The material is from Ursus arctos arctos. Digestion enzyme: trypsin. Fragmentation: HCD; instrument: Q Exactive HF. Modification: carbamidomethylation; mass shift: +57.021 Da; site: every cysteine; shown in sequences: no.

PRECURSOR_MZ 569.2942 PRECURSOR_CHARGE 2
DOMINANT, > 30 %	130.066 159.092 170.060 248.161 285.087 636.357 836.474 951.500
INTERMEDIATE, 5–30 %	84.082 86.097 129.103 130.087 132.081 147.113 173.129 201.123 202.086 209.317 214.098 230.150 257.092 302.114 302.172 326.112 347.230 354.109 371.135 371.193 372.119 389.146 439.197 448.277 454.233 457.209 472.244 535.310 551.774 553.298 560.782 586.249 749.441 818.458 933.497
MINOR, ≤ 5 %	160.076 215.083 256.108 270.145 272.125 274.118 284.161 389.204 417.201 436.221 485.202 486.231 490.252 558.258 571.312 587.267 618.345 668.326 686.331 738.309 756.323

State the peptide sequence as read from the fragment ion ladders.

Charge 2+ and m/z 569.2942 put the neutral mass of the precursor at 1136.574 Da.

y series, C-terminal residue first, counted from water plus a proton (19.018):
y1 147.113: +128.095 = K
y2 248.161: +101.048 = T
y3 347.230: +99.069 = V
y4 448.277: +101.047 = T
y5 535.310: +87.033 = S
y6 636.357: +101.047 = T
y7 749.441: +113.084 = L/I
y8 836.474: +87.033 = S
y9 951.500: +115.026 = D
Step from the final y ion to the whole peptide (MH+): 186.08 = W

From a start of one proton (1.007), the b ions read from the N-terminal end:
b2 302.114: +301.107 = possibly D + W
b3 389.146: +87.032 = S

The matching sequence is WDSLTSTVTK, which has a calculated mass of 1136.571 Da. The mass differences alone cannot distinguish L from I.

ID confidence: 99%
Labelled peaks: 147.113 = y1+ | 248.161 = y2+ | 347.230 = y3+ | 448.277 = y4+ | 535.310 = y5+ | 636.357 = y6+ | 749.441 = y7+ | 836.474 = y8+ | 951.500 = y9+ | 302.114 = b2+ | 389.146 = b3+ | 129.103 = y1-H2O+ | 130.087 = y1-NH3+ | 230.150 = y2-H2O+ | 618.345 = y6-H2O+ | 818.458 = y8-H2O+ | 933.497 = y9-H2O+ | 371.135 = b3-H2O+ | 274.118 = a2+ | 560.782 = prec-NH3++ | 173.129 = int. SL-CO | 201.123 = int. SL | 284.161 = int. SLT-H2O | 302.172 = int. SLT | 389.204 = int. SLTS | 417.201 = int. DSLT | 84.082 = imm. K-NH3 | 86.097 = imm. L/I | 159.092 = imm. W